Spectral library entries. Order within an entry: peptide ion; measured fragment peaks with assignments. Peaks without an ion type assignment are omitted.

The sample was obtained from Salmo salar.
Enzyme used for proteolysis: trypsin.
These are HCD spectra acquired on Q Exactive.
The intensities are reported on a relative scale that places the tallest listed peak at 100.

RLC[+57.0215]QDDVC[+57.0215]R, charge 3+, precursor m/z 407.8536
101.071 17 imm(Q)
112.087 19 imm(R-NH3)
133.043 32 imm(C(cam))
157.108 24 y1-H2O
158.092 14 y1-NH3
175.119 63 y1
215.615 23 b3(2+)
242.197 36 a2
270.192 76 b2
318.122 24 y2-NH3
335.149 100 y2
402.228 16 a3
430.223 57 b3
434.218 68 y3
549.245 55 y4
558.282 15 b4
664.270 24 y5
771.308 14 b6-NH3
788.333 15 b6
Assignment confidence: 99%

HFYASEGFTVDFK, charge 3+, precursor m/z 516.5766
102.055 29 imm(E)
110.071 29 imm(H)
120.081 100 imm(F)
129.102 24 y1-H2O
130.086 11 y1-NH3
136.075 4 imm(Y)
147.113 23 y1
173.128 14 int TV-CO
177.102 17 int GF-CO
199.071 11 int SE-H2O
201.123 8 int TV
205.097 4 int GF
217.080 7 int SE
221.128 5 int FT-CO
235.107 5 int YA
249.123 4 int FT
257.139 21 a2
276.170 5 y2-H2O
285.134 36 b2
294.181 51 y2
316.150 11 int TVD
409.206 19 y3
430.187 23 b3-H2O
448.196 15 b3
508.275 10 y4
519.234 15 b4
588.255 19 b5-H2O
606.269 9 b5
609.323 24 y5
756.387 5 y6
774.317 4 b7-H2O
792.328 9 b7
795.401 5 y7-H2O
813.418 9 y7
Assignment confidence: 99%

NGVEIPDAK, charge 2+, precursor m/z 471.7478
129.102 57 y1-H2O
130.086 8 y1-NH3
144.076 19 a2
147.113 16 y1
172.071 68 b2
200.139 6 y2-H2O
213.086 21 int PD
215.618 6 y4(2+)
218.150 95 y2
229.118 6 int VE
253.128 6 b3-H2O
254.113 20 b3-NH3
271.140 35 b3
284.124 22 int PDA
286.138 6 int GVE
315.166 6 y3-H2O
400.183 6 b4
412.219 11 y4-H2O
430.229 100 y4
543.310 12 y5
654.342 12 y6-H2O
672.352 32 y6
828.446 5 y8
Assignment confidence: 99%

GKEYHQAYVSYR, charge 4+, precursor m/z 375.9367
101.071 9 imm(Q)
110.072 9 imm(H)
112.087 3 imm(R-NH3)
136.076 100 imm(Y)
158.093 10 y1-NH3
175.119 38 y1
186.124 7 b2
213.110 6 y3(2+)
223.108 22 int SY-CO
251.102 4 int SY
266.125 4 int HQ
321.155 6 y2-NH3
338.183 26 y2
372.177 18 b6(2+)
398.693 4 b7-H2O(2+)
399.184 8 b7-NH3(2+)
407.203 5 y3-H2O
407.696 17 b7(2+)
425.214 70 y3
489.227 4 b8(2+)
524.283 6 y4
558.232 3 int EYHQ
615.288 5 b5
814.384 7 b7
Assignment confidence: 99%

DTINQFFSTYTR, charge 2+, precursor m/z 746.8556
101.072 9 imm(Q)
120.081 32 imm(F)
136.076 100 imm(Y)
175.119 28 y1
189.087 14 a2
199.071 9 b2-H2O
217.081 25 b2
228.134 14 int IN
243.109 25 int NQ
276.167 8 y2
312.156 26 b3-H2O
439.229 9 y3
540.275 9 y4
627.311 27 y5
774.376 35 y6
921.446 30 y7
1049.504 12 y8
1163.547 19 y9
Assignment confidence: 99%